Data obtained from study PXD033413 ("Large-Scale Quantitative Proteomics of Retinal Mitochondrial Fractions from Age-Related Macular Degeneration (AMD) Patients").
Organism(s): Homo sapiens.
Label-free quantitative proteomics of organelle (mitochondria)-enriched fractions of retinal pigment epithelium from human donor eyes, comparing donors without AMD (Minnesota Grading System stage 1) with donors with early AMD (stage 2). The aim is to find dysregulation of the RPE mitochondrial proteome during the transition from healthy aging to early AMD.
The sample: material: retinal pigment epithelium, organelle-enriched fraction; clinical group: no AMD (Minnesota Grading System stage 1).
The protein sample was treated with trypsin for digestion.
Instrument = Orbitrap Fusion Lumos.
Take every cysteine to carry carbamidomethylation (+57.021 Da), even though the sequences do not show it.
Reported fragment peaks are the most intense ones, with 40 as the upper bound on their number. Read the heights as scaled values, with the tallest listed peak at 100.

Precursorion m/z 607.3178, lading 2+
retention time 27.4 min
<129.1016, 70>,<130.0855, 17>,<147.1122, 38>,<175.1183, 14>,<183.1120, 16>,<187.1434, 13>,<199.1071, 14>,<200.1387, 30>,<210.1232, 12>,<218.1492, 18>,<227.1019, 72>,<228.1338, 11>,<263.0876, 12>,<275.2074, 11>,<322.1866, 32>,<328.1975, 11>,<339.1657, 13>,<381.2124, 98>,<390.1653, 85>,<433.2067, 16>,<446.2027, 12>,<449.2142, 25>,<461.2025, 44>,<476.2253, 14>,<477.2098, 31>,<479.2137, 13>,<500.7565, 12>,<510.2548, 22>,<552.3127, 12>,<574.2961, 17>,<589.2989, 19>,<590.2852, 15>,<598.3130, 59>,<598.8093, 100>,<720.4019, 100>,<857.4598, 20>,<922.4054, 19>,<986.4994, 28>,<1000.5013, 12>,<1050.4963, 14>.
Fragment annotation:
- 129.1016: y1-H2O
- 130.0855: y1-NH3
- 147.1122: y1
- 200.1387: a2
- 210.1232: b2-H2O
- 228.1338: b2
- 275.2074: y2
- 339.1657: b3-H2O
- 446.2027: internal PAGGY
- 476.2253: b4-H2O
- 477.2098: b4-NH3
- 552.3127: y5
- 574.2961: internal PAGGYK
- 598.3130: prec-H2O++
- 598.8093: prec-NH3++
- 720.4019: y7
- 857.4598: y8
- 922.4054: b9-NH3
- 986.4994: y9
- 1050.4963: b10-NH3
Peptide call: QVEHPAGGYKK
ID confidence: confident, 99%
PTMs: none; Molecular formula: C54H84N16O16; Calculated mass: 1212.6251 Da; Error: -3.4 ppm; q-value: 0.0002; Protein match: Retinoid isomerohydrolase (RPE65, Q16518); Residues: 4-14; Protein's organism: Homo sapiens; Cleavage: one end was not made by the enzyme; Stretches of unproven order: Q1-V2, P5-A6, G7-Y9